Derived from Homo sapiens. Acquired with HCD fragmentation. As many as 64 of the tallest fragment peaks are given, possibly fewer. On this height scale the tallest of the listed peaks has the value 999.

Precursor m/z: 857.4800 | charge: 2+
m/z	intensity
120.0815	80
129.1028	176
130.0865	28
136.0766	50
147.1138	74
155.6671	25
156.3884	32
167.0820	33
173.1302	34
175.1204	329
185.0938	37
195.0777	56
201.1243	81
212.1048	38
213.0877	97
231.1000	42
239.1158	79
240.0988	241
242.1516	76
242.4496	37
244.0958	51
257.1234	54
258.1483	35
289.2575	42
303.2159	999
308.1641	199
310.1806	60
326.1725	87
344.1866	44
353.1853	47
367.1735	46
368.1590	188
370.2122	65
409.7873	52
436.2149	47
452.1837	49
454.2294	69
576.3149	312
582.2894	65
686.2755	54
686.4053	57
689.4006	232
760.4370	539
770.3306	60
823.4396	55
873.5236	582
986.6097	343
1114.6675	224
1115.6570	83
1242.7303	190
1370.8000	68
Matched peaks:
- y1, 175.1204
- y2, 303.2159
- y5, 576.3149
- y6, 689.4006
- y7, 760.4370
- y8, 873.5236
- y9, 986.6097
- y10, 1114.6675
- y11, 1242.7303
- y12, 1370.8000
- b2, 231.1000
- b3, 344.1866
- b2-H2O, 213.0877
- b3-H2O, 326.1725
- b4-H2O, 454.2294
- b5-H2O, 582.2894
- b7-H2O, 823.4396
- int(LS-CO), 173.1302
- int(LS), 201.1243
- int(IQ), 242.1516
- int(IQQ), 370.2122
Possible sequences: {"ETIQQQILALSADKR": "near certain"}
Mods: none | Chemical formula: C73H128N22O25 | Precursor mass error: +2.0 ppm | Explained intensity: 68% | Backbone bonds with an ion: 11 of 14 | Protein's organism: Homo sapiens | Order not shown by the fragments: E1-T2, S11-D13